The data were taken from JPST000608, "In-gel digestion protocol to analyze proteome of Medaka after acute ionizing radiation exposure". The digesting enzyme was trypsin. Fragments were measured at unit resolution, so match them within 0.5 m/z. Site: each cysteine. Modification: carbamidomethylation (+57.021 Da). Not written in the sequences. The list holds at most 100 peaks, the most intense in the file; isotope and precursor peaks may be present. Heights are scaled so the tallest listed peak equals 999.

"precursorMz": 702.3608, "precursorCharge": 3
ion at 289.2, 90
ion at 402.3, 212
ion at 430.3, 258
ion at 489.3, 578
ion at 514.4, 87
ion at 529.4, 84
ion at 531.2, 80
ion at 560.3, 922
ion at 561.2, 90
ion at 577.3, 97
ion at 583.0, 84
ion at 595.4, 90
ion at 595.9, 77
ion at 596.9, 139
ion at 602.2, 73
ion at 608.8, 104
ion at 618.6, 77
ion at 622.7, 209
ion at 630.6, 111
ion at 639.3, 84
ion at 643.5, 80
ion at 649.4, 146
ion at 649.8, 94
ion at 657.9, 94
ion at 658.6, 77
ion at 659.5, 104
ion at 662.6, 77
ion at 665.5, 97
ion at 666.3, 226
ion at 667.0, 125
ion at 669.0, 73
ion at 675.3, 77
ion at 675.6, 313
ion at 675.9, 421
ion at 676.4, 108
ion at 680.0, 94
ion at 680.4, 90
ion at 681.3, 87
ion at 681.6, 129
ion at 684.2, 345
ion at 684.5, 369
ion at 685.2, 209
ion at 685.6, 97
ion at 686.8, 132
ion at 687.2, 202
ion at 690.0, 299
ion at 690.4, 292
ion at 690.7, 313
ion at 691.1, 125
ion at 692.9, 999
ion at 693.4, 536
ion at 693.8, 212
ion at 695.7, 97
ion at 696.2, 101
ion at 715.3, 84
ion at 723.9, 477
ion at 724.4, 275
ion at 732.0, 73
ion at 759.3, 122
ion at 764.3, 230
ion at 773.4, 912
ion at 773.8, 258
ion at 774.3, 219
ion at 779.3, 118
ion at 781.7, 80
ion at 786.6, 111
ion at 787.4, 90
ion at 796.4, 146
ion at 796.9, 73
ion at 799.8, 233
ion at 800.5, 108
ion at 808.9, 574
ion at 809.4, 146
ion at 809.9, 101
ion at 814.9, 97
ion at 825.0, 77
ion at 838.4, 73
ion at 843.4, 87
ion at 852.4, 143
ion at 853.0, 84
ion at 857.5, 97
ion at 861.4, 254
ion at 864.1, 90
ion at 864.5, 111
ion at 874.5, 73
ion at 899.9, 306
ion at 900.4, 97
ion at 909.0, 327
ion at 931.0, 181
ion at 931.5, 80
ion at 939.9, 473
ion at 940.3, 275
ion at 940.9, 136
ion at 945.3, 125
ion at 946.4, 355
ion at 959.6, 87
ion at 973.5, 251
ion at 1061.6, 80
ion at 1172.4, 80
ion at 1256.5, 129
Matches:
  LLSAEETATKAESDVASLNR (high)
Modifications: none; Elemental formula: C87H149N25O35; Precursor mass error: -2.0 ppm; Matched intensity: 34%; Bonds covered: 13 of 19; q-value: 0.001; Precursor neutral mass: 2104.061 Da
Peak annotations: y2 289.2, y3 402.3, y4 489.3, y5 560.3, y6 659.5, y8 861.4, y10 1061.6, y11(2+) 595.4, y13(2+) 681.6, y14(2+) 732.0, y15(2+) 796.4, y18(2+) 939.9, b5 514.4, b12(2+) 622.7, b13(2+) 666.3, b14(2+) 723.9, b15(2+) 773.4, b16(2+) 808.9, b18(2+) 909.0, b18-H2O(2+) 899.9, y8-H2O or b17-H2O(2+) 843.4, y5 iso1 561.2